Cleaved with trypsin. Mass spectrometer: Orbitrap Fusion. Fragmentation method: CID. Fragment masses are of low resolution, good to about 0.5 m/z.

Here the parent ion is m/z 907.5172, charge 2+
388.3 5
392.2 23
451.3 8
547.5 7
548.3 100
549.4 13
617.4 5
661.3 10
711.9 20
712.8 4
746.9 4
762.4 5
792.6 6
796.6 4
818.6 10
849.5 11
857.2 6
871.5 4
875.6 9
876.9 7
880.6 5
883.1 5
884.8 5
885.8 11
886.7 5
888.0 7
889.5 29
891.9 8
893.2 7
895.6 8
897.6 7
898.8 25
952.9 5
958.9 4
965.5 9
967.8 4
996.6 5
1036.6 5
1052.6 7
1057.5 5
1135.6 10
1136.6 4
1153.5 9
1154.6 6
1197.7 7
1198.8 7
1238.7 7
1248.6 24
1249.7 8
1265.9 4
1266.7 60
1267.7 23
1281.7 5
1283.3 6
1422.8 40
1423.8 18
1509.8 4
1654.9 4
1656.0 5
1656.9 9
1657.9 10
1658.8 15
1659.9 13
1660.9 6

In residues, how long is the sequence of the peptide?
Residue count: 12.

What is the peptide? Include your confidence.
  [TMTpro]-SPGASNFSTLPK[TMTpro] (confidence 99%)

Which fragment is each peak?
392.2 b1
451.3 y1
548.3 y2
549.4 y2 M+1
617.4 b4
661.3 y3
711.9 y11^2+
762.4 y4
818.6 b6
849.5 y5
898.8 precursor-H2O^2+
965.5 b7
996.6 y6
1052.6 b8
1135.6 b9-H2O
1153.5 b9
1154.6 b9 M+1
1197.7 y8
1238.7 a10
1248.6 b10-H2O
1249.7 b10-H2O M+1
1266.7 b10
1267.7 b10 M+1
1422.8 y11
1423.8 y11 M+1

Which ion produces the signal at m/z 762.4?
The ion y4 accounts for m/z 762.4: the last 4 residues (TLPK), charge 1+.

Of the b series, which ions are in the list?
b1, b4, b6, b7, b8, b9 and b10.

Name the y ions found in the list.
y1, y2, y3, y4, y5, y6, y8 and y11.

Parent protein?
Ubiquitin carboxyl-terminal hydrolase 15 (USP15, Q9Y4E8), residues 229 to 240.